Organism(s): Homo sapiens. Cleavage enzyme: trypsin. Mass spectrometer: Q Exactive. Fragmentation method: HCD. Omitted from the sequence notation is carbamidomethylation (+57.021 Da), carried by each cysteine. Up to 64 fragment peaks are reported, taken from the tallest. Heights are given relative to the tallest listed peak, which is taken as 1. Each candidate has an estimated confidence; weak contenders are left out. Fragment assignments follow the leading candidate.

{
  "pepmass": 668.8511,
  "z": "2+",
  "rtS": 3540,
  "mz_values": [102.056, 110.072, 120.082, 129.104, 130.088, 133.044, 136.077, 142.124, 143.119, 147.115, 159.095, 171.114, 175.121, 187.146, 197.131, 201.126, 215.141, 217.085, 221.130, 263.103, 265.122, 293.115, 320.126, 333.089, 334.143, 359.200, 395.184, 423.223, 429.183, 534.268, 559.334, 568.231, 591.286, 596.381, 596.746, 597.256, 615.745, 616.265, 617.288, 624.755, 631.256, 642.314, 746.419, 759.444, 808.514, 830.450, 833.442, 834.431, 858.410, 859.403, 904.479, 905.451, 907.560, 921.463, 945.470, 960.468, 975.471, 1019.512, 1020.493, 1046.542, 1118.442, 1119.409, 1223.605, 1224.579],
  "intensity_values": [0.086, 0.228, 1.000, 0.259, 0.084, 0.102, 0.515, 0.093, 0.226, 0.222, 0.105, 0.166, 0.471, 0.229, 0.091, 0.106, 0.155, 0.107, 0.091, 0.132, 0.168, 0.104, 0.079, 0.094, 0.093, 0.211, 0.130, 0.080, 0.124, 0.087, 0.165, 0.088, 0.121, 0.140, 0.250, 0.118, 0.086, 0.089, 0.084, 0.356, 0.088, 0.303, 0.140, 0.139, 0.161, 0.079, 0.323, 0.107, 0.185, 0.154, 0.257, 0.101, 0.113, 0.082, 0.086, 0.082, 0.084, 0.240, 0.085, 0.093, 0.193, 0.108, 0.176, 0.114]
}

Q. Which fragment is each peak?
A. 175.121: y1 +R; 746.419: y6; 833.442: y7 +S; 904.479: y8 +A; 1019.512: y9 +D; 1223.605: y11 +GF; 171.114: b2 +LG; 591.286: b6; 143.119: a2; 320.126: int(GFD); 334.143: int(FDA); 102.056: immonium E; 120.082: immonium F

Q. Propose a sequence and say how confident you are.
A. LGFDASEVELTR
Posterior probability: 99%

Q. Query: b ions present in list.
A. b2 and b6.

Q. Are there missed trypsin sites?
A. No missed cleavages.